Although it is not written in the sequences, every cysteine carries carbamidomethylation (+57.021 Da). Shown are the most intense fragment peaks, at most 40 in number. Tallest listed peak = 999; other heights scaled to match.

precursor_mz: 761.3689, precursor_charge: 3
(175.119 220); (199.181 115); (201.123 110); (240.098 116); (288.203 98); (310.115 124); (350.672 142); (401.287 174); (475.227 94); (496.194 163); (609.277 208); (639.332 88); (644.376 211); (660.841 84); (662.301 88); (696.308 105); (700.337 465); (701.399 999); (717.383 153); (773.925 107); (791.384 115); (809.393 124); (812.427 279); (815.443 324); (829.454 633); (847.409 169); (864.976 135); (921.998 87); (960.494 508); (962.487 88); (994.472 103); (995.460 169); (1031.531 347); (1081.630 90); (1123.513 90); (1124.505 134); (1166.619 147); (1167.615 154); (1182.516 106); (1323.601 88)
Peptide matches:
1. GDHWISLNAEQAMQGGADILR - 99%
Monoisotopic mass: 2281.0910 Da
Precursor error: -2.7 ppm
Share of listed intensity explained: 58%
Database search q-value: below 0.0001
From protein: NADH-quinone oxidoreductase (nuoG, A0A6L9JWE0)
Residues: 287-307
Species: Photorhabdus laumondii
Precursor neutral mass: 2281.085 Da
Order not fixed by the main ion series: G1-H3, N8-A9, G16-D18
Annotation:
| m/z | ion |
|---|---|
| 175.119 | y1 |
| 201.123 | IS internal |
| 288.203 | y2 |
| 310.115 | b3 |
| 401.287 | y3 |
| 496.194 | b4 |
| 609.277 | b5 |
| 644.376 | y6 |
| 696.308 | b6 |
| 701.399 | y7 |
| 809.393 | b7 |
| 812.427 | y8-NH3 |
| 829.454 | y8 |
| 960.494 | y9 |
| 994.472 | b9 |
| 1031.531 | y10 |
| 1123.513 | b10 |

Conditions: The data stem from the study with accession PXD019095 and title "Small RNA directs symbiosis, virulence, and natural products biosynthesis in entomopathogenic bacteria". Sample source (organism): Photorhabdus laumondii. Peptides were produced with trypsin as the protease. Which instrument? Q Exactive.